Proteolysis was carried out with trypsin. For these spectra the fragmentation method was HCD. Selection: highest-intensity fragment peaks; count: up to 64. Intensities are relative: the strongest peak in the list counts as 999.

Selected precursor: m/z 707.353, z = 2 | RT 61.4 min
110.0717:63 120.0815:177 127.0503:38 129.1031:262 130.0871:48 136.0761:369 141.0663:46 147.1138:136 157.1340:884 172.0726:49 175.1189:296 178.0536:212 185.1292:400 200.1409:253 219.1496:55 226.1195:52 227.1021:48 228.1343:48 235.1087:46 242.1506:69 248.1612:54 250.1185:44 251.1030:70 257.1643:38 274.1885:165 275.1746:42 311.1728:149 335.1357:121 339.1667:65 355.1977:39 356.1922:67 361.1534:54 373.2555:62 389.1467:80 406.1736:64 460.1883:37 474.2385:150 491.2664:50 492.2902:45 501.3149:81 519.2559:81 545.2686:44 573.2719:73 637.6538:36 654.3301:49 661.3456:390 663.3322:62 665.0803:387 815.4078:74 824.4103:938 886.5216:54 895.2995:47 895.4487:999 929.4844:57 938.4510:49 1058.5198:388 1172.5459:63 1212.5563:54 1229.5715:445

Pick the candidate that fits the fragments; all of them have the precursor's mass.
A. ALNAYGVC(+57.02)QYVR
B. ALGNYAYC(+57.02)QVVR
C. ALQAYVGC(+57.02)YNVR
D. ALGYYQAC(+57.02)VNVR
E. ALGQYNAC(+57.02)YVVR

Best fit: B

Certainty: secure, 99%
Matched peaks:
175.12 → y1
274.19 → y2
373.26 → y3
501.31 → y4
661.35 → y5
824.41 → y6
895.45 → y7
1058.52 → y8
1172.55 → y9
1229.57 → y10
185.13 → b2
242.15 → b3
356.19 → b4
519.26 → b5
257.16 → y2-17
1212.56 → y10-17
339.17 → b4-17
573.27 → b6-17
157.13 → a2
172.07 → internal GN
200.14 → internal QV-28
228.13 → internal QV
235.11 → internal YA
335.14 → internal GNY
406.17 → internal GNYA
136.08 → Y immonium